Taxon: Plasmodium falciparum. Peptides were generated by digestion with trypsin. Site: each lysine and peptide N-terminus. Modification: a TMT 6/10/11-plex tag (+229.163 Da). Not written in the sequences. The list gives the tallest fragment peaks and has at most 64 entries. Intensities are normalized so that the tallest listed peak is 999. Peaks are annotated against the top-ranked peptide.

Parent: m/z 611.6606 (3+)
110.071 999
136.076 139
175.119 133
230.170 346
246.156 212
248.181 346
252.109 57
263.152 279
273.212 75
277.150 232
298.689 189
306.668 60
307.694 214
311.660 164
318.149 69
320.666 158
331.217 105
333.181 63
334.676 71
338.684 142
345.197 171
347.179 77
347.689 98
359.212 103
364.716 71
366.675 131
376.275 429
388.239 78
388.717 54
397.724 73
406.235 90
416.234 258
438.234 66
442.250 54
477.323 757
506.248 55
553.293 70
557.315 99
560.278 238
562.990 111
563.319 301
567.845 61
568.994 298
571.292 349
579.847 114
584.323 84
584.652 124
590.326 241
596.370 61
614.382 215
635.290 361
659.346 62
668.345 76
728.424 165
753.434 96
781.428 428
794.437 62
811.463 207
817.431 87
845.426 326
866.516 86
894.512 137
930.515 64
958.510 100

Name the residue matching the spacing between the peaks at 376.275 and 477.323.
A gap of 101.048 fits threonine (T), residue mass 101.048.

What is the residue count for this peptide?
11 residues in total.

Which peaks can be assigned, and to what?
- y1, 376.275
- y2, 477.323
- y3, 614.382
- y3++, 307.694
- y4, 728.424
- y4++, 364.716
- y5++, 438.234
- b1, 359.212
- b2, 506.248
- b3, 635.290
- b5, 845.426
- b6, 958.510
- y3-H2O, 596.370
- y3-H2O++, 298.689
- y5-CH4SO, 811.463
- y5-CH4SO++, 406.235
- b2-CH4SO, 442.250
- b3-CH4SO, 571.292
- b4-CH4SO, 668.345
- b5-CH4SO, 781.428
- b6-CH4SO, 894.512
- a1, 331.217
- a5, 817.431
- a6, 930.515
- p-CH4SO+++, 590.326
- H immonium, 110.071
- cleaved tag, 230.170

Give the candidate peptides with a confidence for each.
EM[Oxidation]EPLIM[Oxidation]NHTK
P(correct): 0.99

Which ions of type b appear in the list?
b1, b2, b3, b5 and b6.

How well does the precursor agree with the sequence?
That is an error of +1.2 ppm, since the calculated m/z is 611.6599.